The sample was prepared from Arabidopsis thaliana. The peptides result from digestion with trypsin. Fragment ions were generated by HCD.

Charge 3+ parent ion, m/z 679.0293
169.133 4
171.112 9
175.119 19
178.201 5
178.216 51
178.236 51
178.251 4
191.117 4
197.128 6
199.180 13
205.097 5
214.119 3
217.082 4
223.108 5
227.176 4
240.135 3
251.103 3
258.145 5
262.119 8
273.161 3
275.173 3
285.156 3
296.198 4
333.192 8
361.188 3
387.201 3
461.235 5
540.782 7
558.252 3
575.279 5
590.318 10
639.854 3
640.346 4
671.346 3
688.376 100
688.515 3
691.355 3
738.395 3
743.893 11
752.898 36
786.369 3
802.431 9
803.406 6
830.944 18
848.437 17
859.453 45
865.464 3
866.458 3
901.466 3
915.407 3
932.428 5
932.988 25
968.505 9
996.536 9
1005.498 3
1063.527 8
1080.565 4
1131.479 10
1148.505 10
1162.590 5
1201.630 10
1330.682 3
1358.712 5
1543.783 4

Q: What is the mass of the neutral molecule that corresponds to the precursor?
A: Computed: 2034.066 Da. Method: (m/z − 1.00728) × 3.

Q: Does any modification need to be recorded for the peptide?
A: None to report.

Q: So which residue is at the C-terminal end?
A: The residue is arginine (R).

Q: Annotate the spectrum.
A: y12²⁺ at 688.376, y16²⁺ at 859.453, y13²⁺ at 752.898, y17²⁺ at 932.988, y1 at 175.119, y15²⁺ at 830.944, y7-NH3 at 848.437, y13-H2O²⁺ at 743.893, y10²⁺ at 590.318, y14²⁺ at 802.431, y18²⁺ at 968.505, b2 at 171.112, int(FGG) at 262.119, y9-NH3 at 1063.527, y9²⁺ at 540.782, int(PV) at 197.128, y12-NH3 at 1358.712, int(FG) at 205.097, y10-NH3 at 1162.590, int(PV-CO) at 169.133, int(PVV) at 296.198, y9 at 1080.565, y11²⁺ at 639.854, int(FGGV) at 361.188, y7 at 865.464, int(GGV) at 214.119, int(PPRQPD) at 691.355, y3 at 387.201

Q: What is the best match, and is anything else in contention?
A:
1) VAFGGVEPVVSQPPRQPDR (0.99)

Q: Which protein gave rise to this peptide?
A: Protein pleiotropic regulatory locus 1 (PRL1, Q42384), residues 56 to 74 (shared; other genes: 2).

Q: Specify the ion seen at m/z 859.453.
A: The peak at m/z 859.453 is y16²⁺: the last 16 residues (GGVEPVVSQPPRQPDR), charge 2+.